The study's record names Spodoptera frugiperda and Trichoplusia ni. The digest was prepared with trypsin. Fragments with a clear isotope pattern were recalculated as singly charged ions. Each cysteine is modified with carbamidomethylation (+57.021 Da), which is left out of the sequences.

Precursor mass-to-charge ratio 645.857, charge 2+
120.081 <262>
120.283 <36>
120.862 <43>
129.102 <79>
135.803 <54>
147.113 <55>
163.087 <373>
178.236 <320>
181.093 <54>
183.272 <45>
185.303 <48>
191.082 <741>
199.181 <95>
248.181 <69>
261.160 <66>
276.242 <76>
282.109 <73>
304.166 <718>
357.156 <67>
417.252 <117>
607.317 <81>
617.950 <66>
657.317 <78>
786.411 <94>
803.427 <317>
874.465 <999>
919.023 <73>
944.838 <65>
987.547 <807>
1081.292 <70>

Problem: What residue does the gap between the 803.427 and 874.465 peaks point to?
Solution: It works out to 71.038, which fits alanine (A) (residue mass 71.037).

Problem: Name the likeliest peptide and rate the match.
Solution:
#1 (carb)-FILANTQELAK [85%]
#2 other [15%]

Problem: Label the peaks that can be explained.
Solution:
120.081,immonium F
129.102,y1-18
147.113,y1
163.087,a1
191.082,b1
304.166,b2
417.252,b3
803.427,y7
874.465,y8
987.547,y9

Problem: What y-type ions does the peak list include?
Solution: y1, y7, y8 and y9.

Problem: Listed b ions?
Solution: b1, b2 and b3.

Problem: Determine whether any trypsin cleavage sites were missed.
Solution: No, none.